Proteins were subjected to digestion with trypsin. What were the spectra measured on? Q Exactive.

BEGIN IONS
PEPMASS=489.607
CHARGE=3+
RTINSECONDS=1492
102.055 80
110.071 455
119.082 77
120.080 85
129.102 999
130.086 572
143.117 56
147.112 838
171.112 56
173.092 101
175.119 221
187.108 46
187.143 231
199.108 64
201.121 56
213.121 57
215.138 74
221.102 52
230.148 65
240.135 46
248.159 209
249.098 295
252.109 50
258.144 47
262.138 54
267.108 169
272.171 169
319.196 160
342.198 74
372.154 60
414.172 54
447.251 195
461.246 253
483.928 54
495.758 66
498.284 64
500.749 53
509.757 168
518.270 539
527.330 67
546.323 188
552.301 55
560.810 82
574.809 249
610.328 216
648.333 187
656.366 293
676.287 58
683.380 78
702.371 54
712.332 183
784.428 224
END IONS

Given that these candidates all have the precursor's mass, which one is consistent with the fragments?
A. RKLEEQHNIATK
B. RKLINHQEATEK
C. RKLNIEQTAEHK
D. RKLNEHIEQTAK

Answer A: RKLEEQHNIATK. How many b and y ions match? 13 for A, 1 for B, 1 for C and 4 for D.

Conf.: high, 99%
Peak annotations: 147.112 y1; 248.159 y2; 319.196 y3; 546.323 y5; 683.380 y6; 342.198 y6(2+); 527.330 b4; 656.366 b5; 784.428 b6; 461.246 b7(2+); 518.270 b8(2+); 574.809 b9(2+); 610.328 b10(2+); 129.102 y1-H2O; 130.086 y1-NH3; 230.148 y2-H2O; 509.757 b8-NH3(2+); 483.928 precursor-NH3(3+); 173.092 internal AT; 252.109 internal HN; 102.055 imm. E; 110.071 imm. H